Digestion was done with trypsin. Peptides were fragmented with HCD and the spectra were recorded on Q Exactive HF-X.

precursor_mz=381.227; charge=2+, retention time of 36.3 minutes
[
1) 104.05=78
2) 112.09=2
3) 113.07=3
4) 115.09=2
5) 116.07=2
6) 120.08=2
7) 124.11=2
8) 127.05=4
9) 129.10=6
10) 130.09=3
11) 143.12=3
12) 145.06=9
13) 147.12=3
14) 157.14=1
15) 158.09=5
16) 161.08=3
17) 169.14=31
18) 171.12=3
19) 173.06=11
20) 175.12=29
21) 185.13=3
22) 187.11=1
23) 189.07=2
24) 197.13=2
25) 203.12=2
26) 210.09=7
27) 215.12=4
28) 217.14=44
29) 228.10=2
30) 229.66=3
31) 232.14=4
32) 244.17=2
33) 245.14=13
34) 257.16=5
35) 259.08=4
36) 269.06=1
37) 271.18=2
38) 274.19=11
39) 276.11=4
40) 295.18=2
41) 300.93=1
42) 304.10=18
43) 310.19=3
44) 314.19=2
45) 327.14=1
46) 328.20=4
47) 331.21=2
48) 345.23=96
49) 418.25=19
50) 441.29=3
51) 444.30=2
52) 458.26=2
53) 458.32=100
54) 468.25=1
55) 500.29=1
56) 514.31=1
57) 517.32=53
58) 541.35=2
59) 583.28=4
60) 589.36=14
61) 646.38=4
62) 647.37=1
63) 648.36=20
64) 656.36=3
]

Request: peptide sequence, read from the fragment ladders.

With a charge of 2+, the precursor at m/z 381.227 amounts to 760.439 Da as a neutral molecule.

For the y series, read from the C-terminus and start from water plus a proton (19.018):
y1 175.12: +156.10 = R
y2 232.14: +57.02 = G
y3 331.21: +99.07 = V
y4 418.25: +87.04 = S
y5 517.32: +99.07 = V
y6 648.36: +131.04 = M
Going from the last y ion to the whole peptide (MH+): 113.09 = L/I

Match: IMVSVGR, calculated mass 760.427 Da. Telling L from I takes more than these masses.

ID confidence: 99%
Matched peaks: imm M (104.05), imm R-NH3 (112.09), y1-NH3 (158.09), y1 (175.12), VS internal (187.11), y2-NH3 (215.12), a2 (217.14), y2 (232.14), b2 (245.14), y3-NH3 (314.19), y3 (331.21), y4 (418.25), y5-NH3 (500.29), y5 (517.32), y6 (648.36)
Likely also present: DGMIAVR (2+), giving b2 (173.06), y2 (274.19), b3 (304.10), y3 (345.23), y4 (458.32), y5 (589.36), y6 (646.38)